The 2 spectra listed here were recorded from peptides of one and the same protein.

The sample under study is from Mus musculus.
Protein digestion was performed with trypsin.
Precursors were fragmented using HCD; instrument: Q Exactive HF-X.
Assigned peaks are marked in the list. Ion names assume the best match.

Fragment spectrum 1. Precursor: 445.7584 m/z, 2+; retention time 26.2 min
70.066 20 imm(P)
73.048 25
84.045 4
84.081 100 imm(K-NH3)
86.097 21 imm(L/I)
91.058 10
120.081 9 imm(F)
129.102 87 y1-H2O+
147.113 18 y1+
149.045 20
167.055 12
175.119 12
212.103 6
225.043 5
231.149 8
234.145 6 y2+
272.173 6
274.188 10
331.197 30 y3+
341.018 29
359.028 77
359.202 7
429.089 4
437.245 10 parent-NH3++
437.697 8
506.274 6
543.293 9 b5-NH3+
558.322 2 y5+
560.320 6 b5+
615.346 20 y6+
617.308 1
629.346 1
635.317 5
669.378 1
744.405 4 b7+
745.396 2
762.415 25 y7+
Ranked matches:
  KFGLNPSK (confident)

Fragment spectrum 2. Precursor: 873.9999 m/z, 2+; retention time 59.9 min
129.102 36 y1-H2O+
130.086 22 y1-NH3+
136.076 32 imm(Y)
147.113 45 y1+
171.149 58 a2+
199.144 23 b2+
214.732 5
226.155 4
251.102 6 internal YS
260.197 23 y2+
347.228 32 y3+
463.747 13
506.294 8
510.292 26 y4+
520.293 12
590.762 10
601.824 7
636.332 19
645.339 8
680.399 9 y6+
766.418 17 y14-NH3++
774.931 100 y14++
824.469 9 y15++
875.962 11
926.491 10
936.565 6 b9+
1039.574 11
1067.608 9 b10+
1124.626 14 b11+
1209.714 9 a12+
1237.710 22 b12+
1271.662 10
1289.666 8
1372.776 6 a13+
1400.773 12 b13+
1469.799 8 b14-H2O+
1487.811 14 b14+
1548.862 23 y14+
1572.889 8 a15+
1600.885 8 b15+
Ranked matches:
  VVPGNRVTIMGIYSIK (confident)

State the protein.
DNA replication licensing factor MCM5 (Mcm5, P49718).

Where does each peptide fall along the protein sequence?
VVPGNRVTIMGIYSIK (257-272), KFGLNPSK (273-280).

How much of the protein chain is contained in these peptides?
3% of the sequence (24 out of 734 residues).